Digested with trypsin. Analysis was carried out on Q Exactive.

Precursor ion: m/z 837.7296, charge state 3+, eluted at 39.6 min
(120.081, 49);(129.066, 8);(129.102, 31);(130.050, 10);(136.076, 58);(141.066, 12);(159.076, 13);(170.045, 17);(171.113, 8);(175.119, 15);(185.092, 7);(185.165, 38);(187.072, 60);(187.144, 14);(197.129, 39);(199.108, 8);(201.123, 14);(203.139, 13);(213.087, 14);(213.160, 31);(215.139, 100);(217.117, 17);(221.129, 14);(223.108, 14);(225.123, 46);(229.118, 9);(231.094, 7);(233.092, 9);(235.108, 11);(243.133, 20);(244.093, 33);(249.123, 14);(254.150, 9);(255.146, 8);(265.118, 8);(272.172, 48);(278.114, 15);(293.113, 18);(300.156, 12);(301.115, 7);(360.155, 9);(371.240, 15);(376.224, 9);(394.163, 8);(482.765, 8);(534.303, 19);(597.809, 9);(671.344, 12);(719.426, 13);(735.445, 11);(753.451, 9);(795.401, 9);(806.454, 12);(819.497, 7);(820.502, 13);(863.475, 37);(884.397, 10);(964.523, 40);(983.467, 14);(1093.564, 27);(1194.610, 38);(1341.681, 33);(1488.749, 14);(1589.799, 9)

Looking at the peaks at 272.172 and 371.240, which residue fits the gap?
The residue matching the gap of 99.068 is valine (V), residue mass 99.068.

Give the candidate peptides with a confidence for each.
1) ELGEGGSYETFFTETGSGKYVPR, almost certain, 99%

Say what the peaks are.
F immonium = 120.081; Y immonium = 136.076; int TG-H2O = 141.066; int TG = 159.076; int LG = 171.113; y1 = 175.119; int GE = 187.072; int VP = 197.129; a2 = 215.139; int TF-CO = 221.129; b2-H2O = 225.123; b2 = 243.133; int GEG = 244.093; int TF = 249.123; y2-NH3 = 255.146; int YE-CO = 265.118; y2 = 272.172; int YE = 293.113; b3 = 300.156; int GEGG = 301.115; y3 = 371.240; int YET = 394.163; y9^2+ = 482.765; y4 = 534.303; y11^2+ = 597.809; y12^2+ = 671.344; y6 = 719.426; y14^2+ = 795.401; y7 = 806.454; y8 = 863.475; y9 = 964.523; y10 = 1093.564; y11 = 1194.610; y12 = 1341.681; y13 = 1488.749; y14 = 1589.799

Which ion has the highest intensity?
The ion at m/z 215.139 is a2, corresponding to the first 2 residues (EL), charge 1+, minus CO.

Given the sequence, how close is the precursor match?
The m/z should be 837.7273 in theory, so the error is +2.7 ppm.

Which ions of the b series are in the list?
b2 and b3.